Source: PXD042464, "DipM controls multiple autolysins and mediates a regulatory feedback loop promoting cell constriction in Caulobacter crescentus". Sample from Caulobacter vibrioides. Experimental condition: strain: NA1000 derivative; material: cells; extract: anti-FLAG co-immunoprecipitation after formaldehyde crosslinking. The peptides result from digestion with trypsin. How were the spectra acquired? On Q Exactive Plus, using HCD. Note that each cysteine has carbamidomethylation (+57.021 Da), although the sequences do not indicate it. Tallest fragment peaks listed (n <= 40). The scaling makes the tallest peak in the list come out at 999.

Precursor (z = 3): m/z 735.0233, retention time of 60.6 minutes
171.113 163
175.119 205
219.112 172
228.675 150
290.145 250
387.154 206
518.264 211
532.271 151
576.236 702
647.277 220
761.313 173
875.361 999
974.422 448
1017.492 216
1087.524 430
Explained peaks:
175.119	y1
290.145	y2
576.236	y5
647.277	y6
761.313	y7
875.361	y8
974.422	y9
1087.524	y10
171.113	b2
518.264	b5
1017.492	b10
219.112	FA internal
387.154	GDVD internal
Top hit: AVFAEIGDVDVLVNNAGNDDR
Probability correct: 99%
Molecular formula: C93H147N27O35
Share of listed intensity explained: 94%
Cleavages seen: 11 of 20
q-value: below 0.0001
Source protein: D-xylose 1-dehydrogenase (xylB, B8H1Z0)
Precursor neutral mass: 2202.048 Da
Stretches of unproven order: A1-V2, F3-E5, I6-D10, G17-D19